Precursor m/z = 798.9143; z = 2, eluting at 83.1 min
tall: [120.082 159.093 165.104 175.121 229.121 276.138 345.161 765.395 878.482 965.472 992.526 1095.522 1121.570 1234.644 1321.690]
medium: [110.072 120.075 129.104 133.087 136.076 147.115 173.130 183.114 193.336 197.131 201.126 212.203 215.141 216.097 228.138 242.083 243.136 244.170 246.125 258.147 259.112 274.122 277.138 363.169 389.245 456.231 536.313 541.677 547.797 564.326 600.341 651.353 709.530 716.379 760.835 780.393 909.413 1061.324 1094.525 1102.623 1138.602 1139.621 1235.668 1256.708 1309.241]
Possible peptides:
* FQSLENLNSFIER: 0.99
Modified residues: none
Theoretical neutral mass: 1595.7944 Da
Cleavages seen: 8 of 12
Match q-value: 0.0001
Peak labels:
| m/z | ion |
|---|---|
| 120.082 | immonium F |
| 1321.690 | y11 |
| 276.138 | b2 |
| 1121.570 | y9 |
| 992.526 | y8 |
| 765.395 | y6 |
| 175.121 | y1 |
| 878.482 | y7 |
| 345.161 | b3-18 |
| 363.169 | b3 |
| 201.126 | internal SL |
| 173.130 | internal SL-28 |
| 259.112 | b2-17 |
| 243.136 | internal LE |
| 651.353 | y5 |
| 215.141 | internal LE-28 |
| 716.379 | y12-18(2+) |
| 228.138 | internal NL |
| 183.114 | internal SL-18 |

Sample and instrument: Peptides were produced with trypsin as the protease. Data were collected with HCD fragmentation on Orbitrap Fusion.